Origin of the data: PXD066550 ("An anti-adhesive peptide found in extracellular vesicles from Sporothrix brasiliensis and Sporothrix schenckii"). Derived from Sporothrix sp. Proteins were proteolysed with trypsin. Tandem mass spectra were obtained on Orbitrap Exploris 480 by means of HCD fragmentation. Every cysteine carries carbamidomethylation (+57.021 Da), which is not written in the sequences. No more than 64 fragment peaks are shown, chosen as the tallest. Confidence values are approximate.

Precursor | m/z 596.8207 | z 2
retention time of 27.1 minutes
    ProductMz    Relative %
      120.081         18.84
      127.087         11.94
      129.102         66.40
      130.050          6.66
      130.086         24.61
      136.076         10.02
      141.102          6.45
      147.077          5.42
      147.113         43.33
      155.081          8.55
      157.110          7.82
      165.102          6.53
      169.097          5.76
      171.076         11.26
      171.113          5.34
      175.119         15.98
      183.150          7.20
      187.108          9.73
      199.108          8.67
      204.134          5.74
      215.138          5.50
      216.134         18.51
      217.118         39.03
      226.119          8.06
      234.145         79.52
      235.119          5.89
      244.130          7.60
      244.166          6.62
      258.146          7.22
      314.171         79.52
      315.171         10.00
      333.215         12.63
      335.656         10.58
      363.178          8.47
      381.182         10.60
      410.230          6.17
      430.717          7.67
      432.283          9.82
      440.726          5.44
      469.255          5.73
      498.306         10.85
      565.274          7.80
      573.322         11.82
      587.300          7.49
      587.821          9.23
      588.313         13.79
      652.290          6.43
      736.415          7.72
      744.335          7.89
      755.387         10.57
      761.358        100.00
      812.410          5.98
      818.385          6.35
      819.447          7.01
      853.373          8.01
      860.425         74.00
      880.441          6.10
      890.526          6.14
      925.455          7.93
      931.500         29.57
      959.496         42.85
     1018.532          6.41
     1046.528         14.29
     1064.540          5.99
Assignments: 147.11 = y1 +K; 234.15 = y2 +S; 333.22 = y3 +V; 432.28 = y4 +V; 761.36 = b7; 381.18 = b7++; 860.43 = b8 +V; 430.72 = b8++; 959.50 = b9 +V; 1046.53 = b10 +S; 129.10 = y1-H2O; 130.09 = y1-NH3; 216.13 = y2-H2O; 217.12 = y2-NH3; 744.34 = b7-NH3; 931.50 = a9; 1018.53 = a10; 169.10 = internal VS-H2O; 187.11 = internal VS; 314.17 = internal DVV; 136.08 = imm. Y
Proposed sequence: RPYSAADVVSK
Certainty: fairly high
Molecular formula: C52H85N15O17 | Theoretical neutral mass: 1191.6248 Da | Precursor mass error: +1.7 ppm | Cleavages seen: 4 of 10